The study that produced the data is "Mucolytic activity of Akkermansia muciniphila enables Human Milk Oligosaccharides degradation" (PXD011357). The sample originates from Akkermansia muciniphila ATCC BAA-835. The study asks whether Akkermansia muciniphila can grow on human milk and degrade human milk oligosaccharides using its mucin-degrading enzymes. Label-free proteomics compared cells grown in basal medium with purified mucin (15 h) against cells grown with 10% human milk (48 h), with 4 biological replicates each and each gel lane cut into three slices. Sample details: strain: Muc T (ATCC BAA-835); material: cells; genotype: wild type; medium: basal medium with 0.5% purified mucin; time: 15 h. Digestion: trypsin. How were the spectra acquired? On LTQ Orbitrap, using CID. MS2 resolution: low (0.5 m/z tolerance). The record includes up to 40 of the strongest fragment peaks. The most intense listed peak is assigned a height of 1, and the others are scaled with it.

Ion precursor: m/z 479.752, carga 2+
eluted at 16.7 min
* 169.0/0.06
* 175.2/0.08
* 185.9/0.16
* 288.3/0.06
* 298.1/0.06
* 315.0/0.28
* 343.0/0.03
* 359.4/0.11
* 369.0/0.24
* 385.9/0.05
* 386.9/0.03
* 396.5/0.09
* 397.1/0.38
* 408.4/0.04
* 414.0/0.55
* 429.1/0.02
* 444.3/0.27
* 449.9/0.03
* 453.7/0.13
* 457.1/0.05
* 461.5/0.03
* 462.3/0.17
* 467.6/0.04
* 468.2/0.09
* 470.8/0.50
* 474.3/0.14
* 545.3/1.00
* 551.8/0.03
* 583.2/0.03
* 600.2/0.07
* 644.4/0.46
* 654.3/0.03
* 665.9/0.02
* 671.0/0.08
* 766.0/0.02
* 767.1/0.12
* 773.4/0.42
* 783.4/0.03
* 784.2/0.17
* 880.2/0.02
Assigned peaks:
175.2	y(1) +R
288.3	y(2) +I
359.4	y(3) +A
474.3	y(4) +D
545.3	y(5) +A
644.4	y(6) +V
773.4	y(7) +E
444.3	y(8)++ +N
185.9	b(2) +AN
315.0	b(3) +E
414.0	b(4) +V
600.2	b(6) +AD
784.2	b(8) +AI
169.0	b(2)-NH3
298.1	b(3)-NH3
397.1	b(4)-NH3
468.2	b(5)-NH3
583.2	b(6)-NH3
654.3	b(7)-NH3
470.8	prec-H2O++
Candidate: ANEVADAIR
Reliability: 0.99
Mods: none | Formula: C39H67N13O15 | Calculated monoisotopic mass: 957.4880 Da | Share of listed intensity explained: 79% | Bond coverage: 8 of 8 | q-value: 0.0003 | Protein: Small ribosomal subunit protein uS5 (rpsE, B2UQM7) | Organism: Akkermansia muciniphila | Precursor neutral mass: 957.489 Da | Stretches of unproven order: none